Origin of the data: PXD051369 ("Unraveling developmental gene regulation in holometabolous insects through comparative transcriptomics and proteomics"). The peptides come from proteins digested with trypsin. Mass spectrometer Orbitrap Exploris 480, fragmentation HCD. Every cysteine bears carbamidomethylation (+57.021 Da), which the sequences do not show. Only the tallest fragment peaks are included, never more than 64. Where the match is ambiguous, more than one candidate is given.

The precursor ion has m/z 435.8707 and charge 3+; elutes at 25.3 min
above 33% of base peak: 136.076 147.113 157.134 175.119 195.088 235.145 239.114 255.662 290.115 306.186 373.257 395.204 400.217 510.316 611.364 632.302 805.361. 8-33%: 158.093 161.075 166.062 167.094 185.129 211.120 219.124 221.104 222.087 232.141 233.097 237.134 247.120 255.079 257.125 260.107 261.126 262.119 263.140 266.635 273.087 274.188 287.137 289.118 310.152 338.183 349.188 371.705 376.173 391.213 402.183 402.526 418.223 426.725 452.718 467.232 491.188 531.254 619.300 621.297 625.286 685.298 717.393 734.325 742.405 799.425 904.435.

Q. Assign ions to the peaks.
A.
* 175.119 = y1
* 338.183 = y2
* 395.204 = y3
* 266.635 = y4++
* 619.300 = y5
* 310.152 = y5++
* 734.325 = y6
* 805.361 = y7
* 904.435 = y8
* 452.718 = y8++
* 239.114 = b2
* 402.183 = b3
* 158.093 = y1-NH3
* 221.104 = b2-H2O
* 211.120 = a2
* 136.076 = Imm-Y

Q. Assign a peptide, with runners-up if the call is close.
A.
  THYVADSHGYR [0.99]

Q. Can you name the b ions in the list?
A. b2 and b3.

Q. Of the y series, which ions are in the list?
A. y1, y2, y3, y4, y5, y6, y7 and y8.

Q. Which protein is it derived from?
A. Cuticle protein (693056, A0A8R2R1I3), residues 152 to 162; it is shared, with other genes numbering 1.

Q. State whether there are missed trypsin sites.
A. No missed cleavages.